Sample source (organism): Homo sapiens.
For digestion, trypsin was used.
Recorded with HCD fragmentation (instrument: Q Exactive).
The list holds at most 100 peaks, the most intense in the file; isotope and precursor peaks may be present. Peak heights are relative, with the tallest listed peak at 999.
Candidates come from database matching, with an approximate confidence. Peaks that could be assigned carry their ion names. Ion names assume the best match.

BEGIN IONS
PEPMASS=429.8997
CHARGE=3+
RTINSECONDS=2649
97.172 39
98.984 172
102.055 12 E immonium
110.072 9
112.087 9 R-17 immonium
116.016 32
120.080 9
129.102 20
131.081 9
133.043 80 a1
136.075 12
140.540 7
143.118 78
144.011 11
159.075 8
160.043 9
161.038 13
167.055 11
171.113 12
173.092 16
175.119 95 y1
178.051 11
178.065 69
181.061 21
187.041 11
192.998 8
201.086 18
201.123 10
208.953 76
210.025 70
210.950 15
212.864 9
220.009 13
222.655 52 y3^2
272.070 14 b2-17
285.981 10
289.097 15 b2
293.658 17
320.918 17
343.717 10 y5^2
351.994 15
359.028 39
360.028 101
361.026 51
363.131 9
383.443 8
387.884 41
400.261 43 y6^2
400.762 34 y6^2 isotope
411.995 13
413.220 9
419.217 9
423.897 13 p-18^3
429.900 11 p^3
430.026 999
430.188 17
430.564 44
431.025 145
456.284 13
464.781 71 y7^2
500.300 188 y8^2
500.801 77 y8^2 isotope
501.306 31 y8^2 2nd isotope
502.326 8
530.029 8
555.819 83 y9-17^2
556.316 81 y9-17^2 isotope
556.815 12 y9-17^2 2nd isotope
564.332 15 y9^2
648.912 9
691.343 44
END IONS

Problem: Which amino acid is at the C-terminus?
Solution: Arginine, i.e. R.

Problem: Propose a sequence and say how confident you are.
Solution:
#1 C(cam)QAEIIELRR, 0.99

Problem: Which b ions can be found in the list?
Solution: b2.

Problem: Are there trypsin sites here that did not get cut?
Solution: The peptide has 1, after R9.

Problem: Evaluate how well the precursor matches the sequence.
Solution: From the calculated m/z, 429.8994, an error of +0.6 ppm follows.

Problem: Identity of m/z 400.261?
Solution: Ion: y6^2. m/z: 400.261. Corresponds to the last 6 residues (IIELRR), charge 2+.